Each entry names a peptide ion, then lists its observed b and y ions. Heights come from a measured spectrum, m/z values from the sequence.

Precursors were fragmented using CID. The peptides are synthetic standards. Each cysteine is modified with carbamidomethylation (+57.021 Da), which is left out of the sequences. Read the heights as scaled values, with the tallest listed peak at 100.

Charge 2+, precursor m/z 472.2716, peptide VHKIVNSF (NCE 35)
166.086=23 "y1"
237.135=53 "b2"
253.118=14 "y2"
346.216=2 "b6²⁺"
365.230=6 "b3"
367.161=17 "y3"
389.732=23 "b7²⁺"
422.737=100 "y7²⁺"
466.230=2 "y4"
478.314=6 "b4"
577.382=21 "b5"
579.314=7 "y5"
691.425=15 "b6"
707.409=73 "y6"
778.457=12 "b7"
844.468=3 "y7"

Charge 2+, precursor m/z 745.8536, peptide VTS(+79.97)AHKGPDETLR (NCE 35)
288.203=2 "y2"
368.122=1 "b3"
389.251=10 "y3"
439.159=1 "b4"
458.248=2 "y8²⁺"
518.293=49 "y4"
526.778=13 "y9²⁺"
562.296=69 "y10²⁺"
576.218=9 "b5"
633.320=3 "y5"
645.796=20 "y11²⁺"
658.798=2 "b12²⁺"
696.319=2 "y12²⁺"
704.313=35 "b6"
730.373=13 "y6"
761.334=2 "b7"
787.394=100 "y7"
915.489=30 "y8"
973.414=15 "b9"
1052.548=10 "y9"
1102.456=3 "b10"
1123.585=9 "y10"
1316.588=2 "b12"

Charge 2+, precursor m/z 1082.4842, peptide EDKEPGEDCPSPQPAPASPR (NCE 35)
359.204=3 "y3"
373.172=2 "b3"
502.214=19 "b4"
527.294=33 "y5"
598.331=3 "y6"
599.267=2 "b5"
632.809=2 "y12²⁺"
656.289=4 "b6"
695.383=45 "y7"
735.296=1 "b13²⁺"
785.331=3 "b7"
823.442=6 "y8"
831.881=53 "y16²⁺"
896.402=3 "y17²⁺"
900.358=29 "b8"
903.386=2 "b17²⁺"
920.495=26 "y9"
960.449=63 "y18²⁺"
1007.527=8 "y10"
1017.963=18 "y19²⁺"
1060.389=5 "b9"
1104.580=39 "y11"
1157.442=1 "b10"
1244.474=6 "b11"
1264.610=100 "y12"
1379.637=23 "y13"
1469.585=13 "b13"
1508.680=3 "y14"
1565.701=4 "y15"
1566.638=3 "b14"
1637.675=11 "b15"
1662.754=67 "y16"
1791.797=4 "y17"
1805.765=4 "b17"
1892.797=4 "b18"

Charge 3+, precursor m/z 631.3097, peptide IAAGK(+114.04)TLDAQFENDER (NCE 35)
185.128=4 "b2"
256.166=2 "b3"
304.162=12 "y2"
385.232=1 "b7²⁺"
405.175=9 "y6²⁺"
419.188=3 "y3"
442.745=3 "b8²⁺"
469.204=7 "y7²⁺"
478.264=4 "b9²⁺"
504.723=6 "y8²⁺"
533.231=21 "y4"
542.293=10 "b10²⁺"
555.325=8 "b5"
562.236=5 "y9²⁺"
615.828=15 "b11²⁺"
618.778=4 "y10²⁺"
656.373=4 "b6"
662.274=24 "y5"
669.302=4 "y11²⁺"
680.349=3 "b12²⁺"
737.370=2 "b13²⁺"
769.457=6 "b7"
790.371=7 "y12²⁺"
794.884=11 "b14²⁺"
809.342=31 "y6"
818.882=14 "y13²⁺"
854.400=100 "y14²⁺"
859.405=2 "b15²⁺"
884.484=6 "b8"
889.919=17 "y15²⁺"
937.401=4 "y7"
955.521=4 "b9"
1008.438=3 "y8"
1083.579=4 "b10"
1123.465=2 "y9"

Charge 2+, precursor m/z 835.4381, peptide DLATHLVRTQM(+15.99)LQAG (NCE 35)
510.269=1 "y9²⁺"
535.254=2 "y5"
538.262=4 "b5"
568.315=2 "b10²⁺"
635.340=7 "y11²⁺"
641.832=13 "b11²⁺"
651.346=12 "b6"
663.313=3 "y6"
685.864=6 "y12²⁺"
698.374=14 "b12²⁺"
721.383=5 "y13²⁺"
750.414=13 "b7"
762.404=100 "b13²⁺"
764.361=4 "y7"
777.925=11 "y14²⁺"
797.922=85 "b14²⁺"
906.516=6 "b8"
920.462=15 "y8"
1007.563=4 "b9"
1019.530=12 "y9"
1132.614=8 "y10"
1135.622=7 "b10"
1269.673=3 "y11"
1282.657=5 "b11"
1370.721=1 "y12"
1395.741=6 "b12"

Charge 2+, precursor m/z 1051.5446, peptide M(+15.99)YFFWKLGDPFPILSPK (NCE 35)
311.106=2 "b2"
331.198=3 "y3"
444.282=2 "y4"
458.174=7 "b3"
592.340=1 "y11²⁺"
605.243=3 "b4"
651.305=1 "b10²⁺"
654.419=9 "y6"
656.387=3 "y12²⁺"
749.427=2 "y13²⁺"
773.365=5 "b12²⁺"
791.322=13 "b5"
822.961=3 "y14²⁺"
829.907=3 "b13²⁺"
886.449=7 "b14²⁺"
896.495=6 "y15²⁺"
898.540=100 "y8"
919.417=6 "b6"
929.965=4 "b15²⁺"
978.492=8 "b16²⁺"
1013.567=17 "y9"
1032.501=33 "b7"
1070.588=36 "y10"
1089.523=6 "b8"
1183.672=37 "y11"
1204.550=66 "b9"
1311.767=22 "y12"
1448.671=8 "b11"
1497.846=16 "y13"
1644.915=7 "y14"
1658.808=3 "b13"
1771.892=6 "b14"
1858.924=7 "b15"
1955.976=1 "b16"

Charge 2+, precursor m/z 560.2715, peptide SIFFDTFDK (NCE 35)
201.123=14 "b2"
348.192=7 "b3"
409.208=1 "y3"
460.213=27 "y7²⁺"
495.260=3 "b4"
510.256=4 "y4"
516.755=2 "y8²⁺"
610.287=1 "b5"
625.283=8 "y5"
772.351=23 "y6"
919.420=100 "y7"

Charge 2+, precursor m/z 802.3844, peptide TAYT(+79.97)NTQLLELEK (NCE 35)
276.155=7 "y2"
336.155=4 "b3"
372.729=2 "y6²⁺"
389.239=27 "y3"
487.282=2 "y8²⁺"
517.169=4 "b4"
518.282=69 "y4"
544.303=4 "y9²⁺"
631.212=44 "b5"
634.810=9 "y10²⁺"
716.342=26 "y11²⁺"
732.260=11 "b6"
744.450=100 "y6"
751.861=4 "y12²⁺"
860.319=4 "b7"
872.509=13 "y7"
973.556=26 "y8"
1086.487=11 "b9"
1087.599=22 "y9"
1215.529=8 "b10"
1268.613=9 "y10"
1328.613=3 "b11"
1431.677=2 "y11"
1457.656=8 "b12"

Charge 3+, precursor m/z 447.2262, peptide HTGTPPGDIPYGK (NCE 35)
232.629=6 "y4²⁺"
239.114=11 "b2"
247.622=21 "b5²⁺"
289.171=4 "y5²⁺"
296.135=11 "b3"
324.659=8 "b7²⁺"
346.684=3 "y6²⁺"
367.198=8 "y3"
382.172=14 "b8²⁺"
397.183=49 "b4"
423.721=13 "y8²⁺"
438.714=53 "b9²⁺"
464.250=100 "y4"
472.248=73 "y9²⁺"
487.241=2 "b10²⁺"
494.236=15 "b5"
568.772=2 "b11²⁺"
577.334=20 "y5"
597.283=2 "b12²⁺"
648.310=4 "b7"
692.361=11 "y6"
749.383=36 "y7"
763.337=32 "b8"
846.436=28 "y8"
876.421=3 "b9"